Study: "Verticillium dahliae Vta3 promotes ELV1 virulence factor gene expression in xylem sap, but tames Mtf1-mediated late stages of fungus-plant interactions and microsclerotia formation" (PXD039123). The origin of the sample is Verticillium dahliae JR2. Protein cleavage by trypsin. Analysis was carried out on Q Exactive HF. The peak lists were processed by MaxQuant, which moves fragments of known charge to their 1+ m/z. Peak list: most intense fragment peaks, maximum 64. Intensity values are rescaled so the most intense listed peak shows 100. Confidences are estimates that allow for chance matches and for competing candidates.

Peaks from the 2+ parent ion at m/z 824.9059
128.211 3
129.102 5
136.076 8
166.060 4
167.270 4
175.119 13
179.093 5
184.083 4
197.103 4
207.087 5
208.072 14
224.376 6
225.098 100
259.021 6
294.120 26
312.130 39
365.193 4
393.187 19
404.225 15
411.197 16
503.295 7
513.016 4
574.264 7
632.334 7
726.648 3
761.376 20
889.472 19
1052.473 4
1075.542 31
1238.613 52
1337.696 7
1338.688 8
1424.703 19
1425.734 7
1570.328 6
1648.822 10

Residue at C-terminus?
Arginine (R)

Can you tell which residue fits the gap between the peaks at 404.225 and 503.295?
The residue matching the gap of 99.070 is valine (V), residue mass 99.068.

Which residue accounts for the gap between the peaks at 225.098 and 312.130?
With a residue mass of 87.032, serine (S) matches the gap of 87.032.

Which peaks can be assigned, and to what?
175.119 -> y1 +R, 404.225 -> y4 +GAT, 503.295 -> y5 +V, 632.334 -> y6 +E, 761.376 -> y7 +E, 889.472 -> y8 +K, 1075.542 -> y9 +W, 1238.613 -> y10 +Y, 1337.696 -> y11 +V, 1424.703 -> y12 +S, 225.098 -> b2 +SH, 312.130 -> b3 +S, 411.197 -> b4 +V, 574.264 -> b5 +Y, 207.087 -> b2-H2O, 294.120 -> b3-H2O, 393.187 -> b4-H2O, 197.103 -> a2, 136.076 -> Imm-Y, 1338.688 -> y11 13C

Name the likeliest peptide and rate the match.
- SHSVYWKEEVGATR, confident

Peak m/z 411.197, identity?
The ion at m/z 411.197 is b4, corresponding to the first 4 residues (SHSV), charge 1+.

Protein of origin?
Biotin carboxylase (BJF96_g3229, A0AA44WMY0), residues 670 to 683; number of other genes with the same peptide: 1.

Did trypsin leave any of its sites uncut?
1 (after K7).

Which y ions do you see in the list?
y1, y4, y5, y6, y7, y8, y9, y10, y11 and y12.